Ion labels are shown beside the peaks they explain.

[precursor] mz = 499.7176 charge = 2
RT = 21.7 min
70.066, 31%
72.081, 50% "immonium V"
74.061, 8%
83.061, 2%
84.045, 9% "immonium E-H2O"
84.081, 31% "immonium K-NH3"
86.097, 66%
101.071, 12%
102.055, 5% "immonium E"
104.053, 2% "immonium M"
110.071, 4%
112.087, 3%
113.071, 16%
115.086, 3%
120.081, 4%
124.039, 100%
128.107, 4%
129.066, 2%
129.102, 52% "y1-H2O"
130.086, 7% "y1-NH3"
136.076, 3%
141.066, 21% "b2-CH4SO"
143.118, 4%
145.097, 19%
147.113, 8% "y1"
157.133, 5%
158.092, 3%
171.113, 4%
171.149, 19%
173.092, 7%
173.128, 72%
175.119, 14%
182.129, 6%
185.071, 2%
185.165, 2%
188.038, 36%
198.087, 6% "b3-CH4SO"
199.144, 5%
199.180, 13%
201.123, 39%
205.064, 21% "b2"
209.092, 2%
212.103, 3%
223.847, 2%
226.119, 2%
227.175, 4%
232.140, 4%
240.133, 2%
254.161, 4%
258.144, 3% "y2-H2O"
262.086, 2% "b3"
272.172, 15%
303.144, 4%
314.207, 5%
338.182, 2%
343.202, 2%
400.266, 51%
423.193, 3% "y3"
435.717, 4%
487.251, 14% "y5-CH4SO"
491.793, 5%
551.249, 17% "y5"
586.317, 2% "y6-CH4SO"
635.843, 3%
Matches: {"GM(ox)GSVGAM(ox)EK": "fairly high"}
Formula: C38H67N11O16S2
Calculated mass: 997.4209 Da
Precursor mass error: -0.2 ppm
Species: Priestia megaterium

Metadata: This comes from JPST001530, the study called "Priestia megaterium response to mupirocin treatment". Organism of origin: Priestia megaterium NBRC 15308 = ATCC 14581. The study examines the expression of two isoleucyl-tRNA synthetase genes (ileS1, constitutive; ileS2, stress-induced and conferring mupirocin resistance) in Priestia megaterium. Cells were grown under control conditions and with mupirocin, and their proteomes were analysed. The sample: strain: NBRC 15308 (ATCC 14581). The peptides come from proteins digested with trypsin. Measurements were performed with Q Exactive as the instrument.